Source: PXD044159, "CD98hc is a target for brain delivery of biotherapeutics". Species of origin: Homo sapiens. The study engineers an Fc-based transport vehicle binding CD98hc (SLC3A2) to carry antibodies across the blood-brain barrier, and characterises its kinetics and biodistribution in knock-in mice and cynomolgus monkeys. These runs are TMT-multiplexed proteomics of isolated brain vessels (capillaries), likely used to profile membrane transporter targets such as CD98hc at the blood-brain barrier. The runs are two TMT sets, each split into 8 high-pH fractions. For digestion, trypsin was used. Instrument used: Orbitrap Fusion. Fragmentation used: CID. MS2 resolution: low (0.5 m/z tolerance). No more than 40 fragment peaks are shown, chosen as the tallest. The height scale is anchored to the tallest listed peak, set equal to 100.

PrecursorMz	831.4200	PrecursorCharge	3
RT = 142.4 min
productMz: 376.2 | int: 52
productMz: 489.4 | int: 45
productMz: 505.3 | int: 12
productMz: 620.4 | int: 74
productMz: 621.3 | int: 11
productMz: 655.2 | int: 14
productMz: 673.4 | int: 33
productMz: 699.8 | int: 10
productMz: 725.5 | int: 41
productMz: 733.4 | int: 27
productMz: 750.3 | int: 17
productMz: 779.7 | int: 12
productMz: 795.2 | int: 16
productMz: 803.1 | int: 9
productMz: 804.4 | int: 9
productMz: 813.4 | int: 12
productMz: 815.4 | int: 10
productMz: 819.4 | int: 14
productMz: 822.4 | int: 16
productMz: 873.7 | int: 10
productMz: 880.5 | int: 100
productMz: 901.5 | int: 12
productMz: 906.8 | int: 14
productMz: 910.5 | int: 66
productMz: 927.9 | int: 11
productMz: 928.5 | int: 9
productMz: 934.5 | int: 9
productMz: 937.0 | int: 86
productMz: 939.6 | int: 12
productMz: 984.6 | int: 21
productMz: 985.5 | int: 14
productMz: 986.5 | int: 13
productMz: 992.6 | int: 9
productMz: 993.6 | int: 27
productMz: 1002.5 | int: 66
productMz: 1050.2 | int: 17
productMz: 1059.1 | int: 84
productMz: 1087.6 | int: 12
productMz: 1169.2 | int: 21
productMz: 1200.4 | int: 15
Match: WQASSLPADDLC[Carbamidomethyl]TENAIMLK[TMT6plex]
Match confidence: 0.90
Modifications: carbamidomethylation on C12 and a TMT 6/10/11-plex tag on K20 | Chemical formula: C105[13C]4H175N26[15N]O35S2 | Monoisotopic mass: 2491.2290 Da | Share of listed intensity explained: 66% | Bond coverage: 6 of 19 | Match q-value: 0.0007 | Measured neutral mass: 2491.238 Da
Identified fragments: 376.2 [y1] | 489.4 [y2] | 620.4 [y3] | 621.3 [y3 isotope] | 655.2 [b6-H2O or y9^2+] | 673.4 [b6] | 733.4 [y4] | 804.4 [y5] | 880.5 [b16^2+] | 901.5 [y6-NH3 or y14-H2O^2+] | 910.5 [y14^2+] | 937.0 [b17^2+] | 993.6 [b18-H2O^2+] | 1002.5 [b18^2+] | 1059.1 [b19^2+]